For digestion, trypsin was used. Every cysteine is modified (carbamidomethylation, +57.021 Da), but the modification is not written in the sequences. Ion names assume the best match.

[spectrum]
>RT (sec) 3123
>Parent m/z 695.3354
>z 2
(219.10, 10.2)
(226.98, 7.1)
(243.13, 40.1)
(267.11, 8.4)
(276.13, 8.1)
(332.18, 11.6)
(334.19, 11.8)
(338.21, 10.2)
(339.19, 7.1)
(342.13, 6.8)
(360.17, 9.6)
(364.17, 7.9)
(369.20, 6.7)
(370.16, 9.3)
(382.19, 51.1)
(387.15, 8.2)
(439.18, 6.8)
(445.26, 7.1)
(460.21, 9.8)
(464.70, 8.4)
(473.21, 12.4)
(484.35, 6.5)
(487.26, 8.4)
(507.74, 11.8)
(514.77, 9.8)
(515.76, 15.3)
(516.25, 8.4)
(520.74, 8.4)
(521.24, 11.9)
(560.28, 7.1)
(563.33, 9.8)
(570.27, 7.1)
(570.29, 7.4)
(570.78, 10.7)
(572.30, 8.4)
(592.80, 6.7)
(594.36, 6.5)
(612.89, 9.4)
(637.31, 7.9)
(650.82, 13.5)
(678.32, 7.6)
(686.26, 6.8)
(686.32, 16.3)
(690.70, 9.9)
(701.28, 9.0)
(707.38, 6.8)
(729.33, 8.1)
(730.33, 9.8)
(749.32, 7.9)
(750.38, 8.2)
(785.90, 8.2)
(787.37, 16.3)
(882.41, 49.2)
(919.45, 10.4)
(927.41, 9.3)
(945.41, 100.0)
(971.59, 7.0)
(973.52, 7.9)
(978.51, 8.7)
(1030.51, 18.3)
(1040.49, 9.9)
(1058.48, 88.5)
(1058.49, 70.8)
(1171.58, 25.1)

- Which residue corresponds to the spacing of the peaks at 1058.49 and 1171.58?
  The separation is 113.09, consistent with leucine or isoleucine (L/I) at residue mass 113.08.

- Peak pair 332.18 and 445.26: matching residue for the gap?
  The spacing of 113.08 matches leucine or isoleucine (L/I), whose residue mass is 113.08.

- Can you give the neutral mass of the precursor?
  First m/z − 1.00728, then × 2: 1388.656 Da.

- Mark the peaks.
  945.41 = b8, 1058.49 = b9, 382.19 = b3, 1171.58 = b10, 650.82 = b11 2+, 473.21 = b8 2+, 332.18 = y3, 219.10 = y2, 1040.49 = b9-H2O, 927.41 = b8-H2O, 520.74 = b9-H2O 2+, 729.33 = b6, 364.17 = b3-H2O, 445.26 = y4

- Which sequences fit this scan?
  {"MIHPSYSELIEA": "99%"}

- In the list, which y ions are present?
  y2, y3 and y4.

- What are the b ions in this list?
  b3, b6, b8, b9, b10 and b11.

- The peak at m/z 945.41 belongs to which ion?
  It is b8 at m/z 945.41: the first 8 residues (MIHPSYSE), charge 1+.

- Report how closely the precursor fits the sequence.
  Calc. m/z 695.3396, error -6.0 ppm.